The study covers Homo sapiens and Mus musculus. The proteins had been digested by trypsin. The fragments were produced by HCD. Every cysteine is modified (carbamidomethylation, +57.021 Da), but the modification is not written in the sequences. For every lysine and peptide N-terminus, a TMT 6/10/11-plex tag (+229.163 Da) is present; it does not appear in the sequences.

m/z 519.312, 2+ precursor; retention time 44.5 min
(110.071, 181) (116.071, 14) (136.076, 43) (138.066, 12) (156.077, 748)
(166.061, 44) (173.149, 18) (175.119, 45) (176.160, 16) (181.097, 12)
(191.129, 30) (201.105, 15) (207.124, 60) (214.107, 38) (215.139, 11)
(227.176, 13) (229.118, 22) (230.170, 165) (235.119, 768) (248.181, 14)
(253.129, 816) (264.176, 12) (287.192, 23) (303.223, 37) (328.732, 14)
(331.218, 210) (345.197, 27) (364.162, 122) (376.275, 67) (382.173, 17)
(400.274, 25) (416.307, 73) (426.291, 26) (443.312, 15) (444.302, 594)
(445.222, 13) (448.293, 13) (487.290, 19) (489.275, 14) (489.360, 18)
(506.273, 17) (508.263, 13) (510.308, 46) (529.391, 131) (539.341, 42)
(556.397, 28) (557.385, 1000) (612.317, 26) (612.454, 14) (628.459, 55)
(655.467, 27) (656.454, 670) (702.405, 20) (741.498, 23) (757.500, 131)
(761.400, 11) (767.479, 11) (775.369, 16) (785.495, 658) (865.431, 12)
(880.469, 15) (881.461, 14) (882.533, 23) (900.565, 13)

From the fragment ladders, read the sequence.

Charge 2+ and m/z 519.312 put the neutral mass of the precursor at 1036.609 Da.

Start at 19.018 (water plus a proton) and follow the y series from the C-terminus:
y1 156.077: +137.059 = H
y2 253.129: +97.052 = P
y3 382.173: +129.044 = E
Last y ion to MH+: 655.44 = unidentified residues

b series, N-terminal residue first, counted from a proton (1.007):
b1 331.218: +330.211 = T with the terminal +229.16
b2 444.302: +113.084 = L/I
b3 557.385: +113.083 = L/I
b4 656.454: +99.069 = V
b5 785.495: +129.041 = E
Last b -> MH+ - H2O (whole peptide): 234.11 = perhaps A + Y, or F + S, or H + P (order unknown)

Matched peptide: TLIVEPH. Calculated mass: 1036.612 Da. The mass differences alone cannot distinguish L from I.

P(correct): 99%
Peak labels: 110.071 H immonium | 138.066 y1-H2O | 156.077 y1 | 227.176 LI internal | 229.118 VE internal | 230.170 tag ion | 235.119 y2-H2O | 253.129 y2 | 303.223 a1 | 331.218 b1 | 364.162 y3-H2O | 382.173 y3 | 416.307 a2 | 426.291 b2-H2O | 444.302 b2 | 510.308 prec-H2O^2 | 529.391 a3 | 557.385 b3 | 628.459 a4 | 656.454 b4 | 757.500 a5 | 767.479 b5-H2O | 785.495 b5